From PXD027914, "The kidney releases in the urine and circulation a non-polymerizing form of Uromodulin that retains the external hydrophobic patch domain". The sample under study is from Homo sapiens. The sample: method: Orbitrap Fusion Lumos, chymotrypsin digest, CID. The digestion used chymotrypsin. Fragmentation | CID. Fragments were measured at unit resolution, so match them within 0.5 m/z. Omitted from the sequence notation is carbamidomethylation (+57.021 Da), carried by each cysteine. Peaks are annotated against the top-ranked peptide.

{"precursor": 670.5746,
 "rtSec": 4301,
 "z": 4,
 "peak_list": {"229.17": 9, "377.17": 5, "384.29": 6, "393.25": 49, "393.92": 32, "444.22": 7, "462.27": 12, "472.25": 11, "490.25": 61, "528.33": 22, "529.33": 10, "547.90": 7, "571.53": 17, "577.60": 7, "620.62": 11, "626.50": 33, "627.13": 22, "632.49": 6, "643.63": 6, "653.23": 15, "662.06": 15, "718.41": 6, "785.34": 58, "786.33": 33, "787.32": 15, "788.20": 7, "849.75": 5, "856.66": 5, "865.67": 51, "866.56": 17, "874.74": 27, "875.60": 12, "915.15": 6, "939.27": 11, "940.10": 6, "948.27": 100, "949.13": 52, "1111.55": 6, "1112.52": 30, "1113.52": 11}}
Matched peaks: y5 at 528.33, y7 +PC at 785.34, y7 2+ at 393.25, y16 2+ at 856.66, y16 3+ at 571.53, y18 3+ +DT at 643.63, b4 at 384.29, b18 2+ at 874.74, b19 2+ +F at 948.27, b19 3+ at 632.49, b18-H2O 2+ at 865.67, y5 M+1 at 529.33, y7 M+1 at 786.33
Peptide call: KAAIPSALDTN(deam)SSKSTSSFPCPAGHF [moderate, 70%]; anything else [very weak, 30%]